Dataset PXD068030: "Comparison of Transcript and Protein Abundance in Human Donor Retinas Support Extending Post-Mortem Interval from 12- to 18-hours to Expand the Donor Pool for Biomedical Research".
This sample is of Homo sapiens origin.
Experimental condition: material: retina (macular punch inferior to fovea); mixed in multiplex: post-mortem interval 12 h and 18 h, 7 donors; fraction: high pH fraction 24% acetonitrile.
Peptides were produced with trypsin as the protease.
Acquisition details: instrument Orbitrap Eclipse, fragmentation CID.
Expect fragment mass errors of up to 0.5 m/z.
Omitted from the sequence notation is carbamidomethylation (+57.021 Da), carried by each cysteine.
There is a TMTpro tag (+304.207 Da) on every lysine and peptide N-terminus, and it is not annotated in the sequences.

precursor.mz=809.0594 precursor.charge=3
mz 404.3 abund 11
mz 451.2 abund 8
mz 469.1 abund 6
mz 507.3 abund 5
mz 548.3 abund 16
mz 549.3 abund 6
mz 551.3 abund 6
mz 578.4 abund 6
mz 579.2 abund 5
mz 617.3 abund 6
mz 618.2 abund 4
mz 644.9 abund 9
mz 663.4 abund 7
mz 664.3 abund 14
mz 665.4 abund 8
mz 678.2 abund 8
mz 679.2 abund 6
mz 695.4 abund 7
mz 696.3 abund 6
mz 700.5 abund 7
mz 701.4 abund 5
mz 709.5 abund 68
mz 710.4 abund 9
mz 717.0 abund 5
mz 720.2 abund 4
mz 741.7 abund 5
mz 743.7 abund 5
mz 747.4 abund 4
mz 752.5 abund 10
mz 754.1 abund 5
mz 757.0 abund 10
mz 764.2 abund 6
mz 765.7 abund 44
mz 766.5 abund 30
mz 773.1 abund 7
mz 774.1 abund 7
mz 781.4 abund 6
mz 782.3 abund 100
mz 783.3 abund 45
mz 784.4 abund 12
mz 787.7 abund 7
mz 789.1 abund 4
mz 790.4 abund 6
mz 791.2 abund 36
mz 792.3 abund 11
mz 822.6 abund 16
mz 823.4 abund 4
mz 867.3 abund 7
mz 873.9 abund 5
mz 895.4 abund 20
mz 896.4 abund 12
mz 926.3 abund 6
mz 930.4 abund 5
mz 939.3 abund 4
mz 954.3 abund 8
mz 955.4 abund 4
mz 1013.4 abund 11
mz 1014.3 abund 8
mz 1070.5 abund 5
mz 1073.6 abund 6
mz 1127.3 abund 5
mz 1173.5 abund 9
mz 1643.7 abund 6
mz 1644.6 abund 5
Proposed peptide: VFIM(+15.99)DSCDELIPEYLNF 0.99
Monoisotopic mass: 2424.1554 Da; Cleavages seen: 10 of 16; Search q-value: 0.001; Stretches of unproven order: M4-S6, P12-L15, N16-F17
Explained peaks: 782.3 [y6]; 895.4 [y7]; 404.3 [b1]; 551.3 [b2]; 664.3 [b3]; 1013.4 [b6]; 1173.5 [b7]; 644.9 [b8++]; 709.5 [b9++]; 765.7 [b10++]; 1643.7 [b11]; 822.6 [b11++]; 1073.6 [b15++]; 764.2 [y6-H2O]; 757.0 [b10-H2O++]; 665.4 [b3 iso1]; 783.3 [y6 iso1]; 896.4 [y7 iso1]; 1014.3 [b6 iso1]; 1644.6 [b11 iso1]